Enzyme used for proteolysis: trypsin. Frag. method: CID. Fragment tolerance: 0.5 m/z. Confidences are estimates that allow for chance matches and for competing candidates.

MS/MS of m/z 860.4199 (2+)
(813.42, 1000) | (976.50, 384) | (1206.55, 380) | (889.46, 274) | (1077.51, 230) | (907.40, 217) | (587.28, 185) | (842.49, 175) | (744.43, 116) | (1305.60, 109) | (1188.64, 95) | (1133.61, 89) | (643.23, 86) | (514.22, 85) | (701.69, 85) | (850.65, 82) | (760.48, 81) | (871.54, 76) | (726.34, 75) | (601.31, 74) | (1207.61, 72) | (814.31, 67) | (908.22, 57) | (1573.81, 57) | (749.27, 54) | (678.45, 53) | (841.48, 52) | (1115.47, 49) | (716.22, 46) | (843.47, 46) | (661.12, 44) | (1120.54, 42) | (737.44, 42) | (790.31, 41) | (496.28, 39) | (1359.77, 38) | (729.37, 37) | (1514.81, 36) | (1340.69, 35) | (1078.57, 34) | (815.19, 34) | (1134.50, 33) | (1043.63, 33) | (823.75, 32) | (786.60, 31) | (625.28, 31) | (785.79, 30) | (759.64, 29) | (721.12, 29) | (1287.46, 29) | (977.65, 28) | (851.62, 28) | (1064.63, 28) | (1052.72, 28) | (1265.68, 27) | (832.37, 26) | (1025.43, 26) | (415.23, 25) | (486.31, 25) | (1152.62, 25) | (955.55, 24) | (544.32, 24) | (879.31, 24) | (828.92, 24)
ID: AETLVETYPEPEDVK, near certain
Mods: none; Chemical formula: C76H118N16O29; Calculated monoisotopic mass: 1718.8251 Da; Precursor error: +0.1 ppm; Share of listed intensity explained: 71%; Backbone bonds with an ion: 10 of 14; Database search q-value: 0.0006
Peaks accounted for:
mz,ion
415.23,b4+
486.31,a5+
496.28,b5-H2O+
514.22,b5+
587.28,y5+
625.28,b6-H2O+
643.23,b6+
716.22,y6+
726.34,b7-H2O+
744.43,b7+
760.48,y13++
813.42,y7+
814.31,y7+ isotope
889.46,b8-H2O+
907.40,b8+
908.22,b8+ isotope
976.50,y8+
977.65,y8+ isotope
1077.51,y9+
1078.57,y9+ isotope
1115.47,b10-H2O+
1133.61,b10+
1134.50,b10+ isotope
1206.55,y10+
1207.61,y10+ isotope
1305.60,y11+
1359.77,b12+
1573.81,b14+